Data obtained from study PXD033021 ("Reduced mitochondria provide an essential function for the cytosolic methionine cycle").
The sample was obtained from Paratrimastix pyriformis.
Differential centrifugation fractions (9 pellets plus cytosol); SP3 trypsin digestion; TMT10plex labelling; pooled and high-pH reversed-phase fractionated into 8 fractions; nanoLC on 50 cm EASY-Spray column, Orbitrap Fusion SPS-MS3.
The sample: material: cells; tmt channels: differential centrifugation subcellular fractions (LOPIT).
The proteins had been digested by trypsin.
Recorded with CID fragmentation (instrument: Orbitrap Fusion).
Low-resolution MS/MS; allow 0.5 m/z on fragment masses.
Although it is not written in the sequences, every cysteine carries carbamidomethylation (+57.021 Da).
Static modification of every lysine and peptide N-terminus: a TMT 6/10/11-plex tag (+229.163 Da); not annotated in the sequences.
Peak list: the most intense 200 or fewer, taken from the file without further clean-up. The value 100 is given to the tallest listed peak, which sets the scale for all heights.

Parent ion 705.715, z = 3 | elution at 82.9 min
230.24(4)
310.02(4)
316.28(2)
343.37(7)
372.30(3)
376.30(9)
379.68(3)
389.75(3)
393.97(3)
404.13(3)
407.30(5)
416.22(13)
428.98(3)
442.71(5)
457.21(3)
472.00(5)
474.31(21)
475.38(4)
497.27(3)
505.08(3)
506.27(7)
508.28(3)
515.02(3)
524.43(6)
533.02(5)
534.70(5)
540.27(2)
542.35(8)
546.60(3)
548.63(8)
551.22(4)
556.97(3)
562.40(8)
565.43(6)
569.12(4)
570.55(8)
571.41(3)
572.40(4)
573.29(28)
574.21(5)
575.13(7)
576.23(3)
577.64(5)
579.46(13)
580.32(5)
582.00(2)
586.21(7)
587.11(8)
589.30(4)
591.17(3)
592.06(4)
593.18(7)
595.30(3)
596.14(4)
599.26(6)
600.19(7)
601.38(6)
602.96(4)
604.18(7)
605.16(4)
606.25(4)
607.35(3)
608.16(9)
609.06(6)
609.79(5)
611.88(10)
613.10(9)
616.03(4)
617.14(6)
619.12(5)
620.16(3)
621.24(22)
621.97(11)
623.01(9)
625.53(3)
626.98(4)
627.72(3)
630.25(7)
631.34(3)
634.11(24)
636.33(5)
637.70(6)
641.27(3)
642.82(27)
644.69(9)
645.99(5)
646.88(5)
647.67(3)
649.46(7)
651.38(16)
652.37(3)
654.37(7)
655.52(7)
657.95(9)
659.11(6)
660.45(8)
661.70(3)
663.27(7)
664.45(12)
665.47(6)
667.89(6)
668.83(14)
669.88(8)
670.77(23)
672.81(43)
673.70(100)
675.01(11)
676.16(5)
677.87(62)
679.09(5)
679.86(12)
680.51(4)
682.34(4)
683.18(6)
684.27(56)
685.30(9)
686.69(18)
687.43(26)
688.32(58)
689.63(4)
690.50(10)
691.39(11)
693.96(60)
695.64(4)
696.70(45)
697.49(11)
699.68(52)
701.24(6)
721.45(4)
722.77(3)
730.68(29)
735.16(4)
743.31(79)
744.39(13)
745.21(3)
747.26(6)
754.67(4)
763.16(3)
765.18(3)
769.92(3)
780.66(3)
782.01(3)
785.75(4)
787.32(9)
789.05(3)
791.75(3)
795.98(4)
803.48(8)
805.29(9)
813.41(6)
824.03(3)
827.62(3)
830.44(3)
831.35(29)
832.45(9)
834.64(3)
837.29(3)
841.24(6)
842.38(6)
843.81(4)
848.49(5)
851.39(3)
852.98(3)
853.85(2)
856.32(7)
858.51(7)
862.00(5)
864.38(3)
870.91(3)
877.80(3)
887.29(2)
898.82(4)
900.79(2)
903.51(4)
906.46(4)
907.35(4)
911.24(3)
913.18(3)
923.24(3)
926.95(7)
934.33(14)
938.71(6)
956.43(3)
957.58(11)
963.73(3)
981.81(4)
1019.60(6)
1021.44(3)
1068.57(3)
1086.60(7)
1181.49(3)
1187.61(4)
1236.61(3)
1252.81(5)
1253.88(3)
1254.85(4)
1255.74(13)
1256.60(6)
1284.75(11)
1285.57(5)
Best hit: YLSHTPTETIPLETQR
Est. probability: 99%
Monoisotopic mass: 2114.1211 Da
Matched intensity: 25%
Bond coverage: 8 of 15
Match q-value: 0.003
Protein match: 26S proteasome non-ATPase regulatory subunit 13 A (PAPYR_327, A0ABQ8UW10)
Protein positions: 173-188
Species: Paratrimastix pyriformis
Neutral mass: 2114.123 Da
Termini: one end was not made by the enzyme
Annotation: y(6) at 743.31, b(10)-18(2+) at 677.87, y(12)-18(2+) at 684.27, precursor-18(3+) at 699.68, b(5) at 831.35, y(11)(2+) at 642.82, b(9)-18(2+) at 621.24, b(10)(2+) at 686.69, b(5)(2+) at 416.22, y(6) M+1 at 744.39, y(8) at 957.58, y(11) at 1284.75, b(5) M+1 at 832.45, y(14)(2+) at 805.29, b(2) at 506.27, y(9) at 1086.60, b(3) at 593.18, y(11) M+1 at 1285.57, y(10) at 1187.61, y(3) at 404.13